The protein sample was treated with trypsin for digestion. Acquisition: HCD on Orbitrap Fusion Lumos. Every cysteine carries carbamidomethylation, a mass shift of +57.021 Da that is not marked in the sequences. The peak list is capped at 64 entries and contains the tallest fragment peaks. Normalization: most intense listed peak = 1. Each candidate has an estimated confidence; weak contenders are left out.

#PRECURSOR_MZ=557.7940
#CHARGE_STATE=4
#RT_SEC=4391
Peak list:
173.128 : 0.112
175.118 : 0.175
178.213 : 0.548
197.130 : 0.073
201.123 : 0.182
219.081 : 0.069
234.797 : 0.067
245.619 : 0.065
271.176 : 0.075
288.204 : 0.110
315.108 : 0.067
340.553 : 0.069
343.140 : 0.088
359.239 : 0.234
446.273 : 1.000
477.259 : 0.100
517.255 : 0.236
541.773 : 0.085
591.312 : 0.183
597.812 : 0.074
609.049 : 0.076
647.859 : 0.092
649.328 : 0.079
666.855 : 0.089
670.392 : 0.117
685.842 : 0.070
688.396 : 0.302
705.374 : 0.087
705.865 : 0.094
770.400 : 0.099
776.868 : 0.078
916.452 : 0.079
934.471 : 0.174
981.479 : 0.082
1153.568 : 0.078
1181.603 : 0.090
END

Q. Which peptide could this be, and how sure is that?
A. VTCRPPK[+114.0429]EVIDMELSALR
Match confidence: confident, 99%

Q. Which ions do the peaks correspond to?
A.
a2	173.128
y1	175.118
b2	201.123
y2-NH3	271.176
y2	288.204
b3-H2O	343.140
y3	359.239
y4	446.273
b7++	477.259
b4	517.255
b8++	541.773
b9++	591.312
b10++	647.859
y6-H2O	670.392
y6	688.396
b11++	705.374
y8-H2O	916.452
y8	934.471
b9	1181.603

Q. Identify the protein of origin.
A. E3 ubiquitin-protein ligase RNF213 (RNF213, Q63HN8), residues 2130 to 2147.

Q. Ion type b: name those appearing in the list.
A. b2, b4, b7, b8, b9, b10 and b11.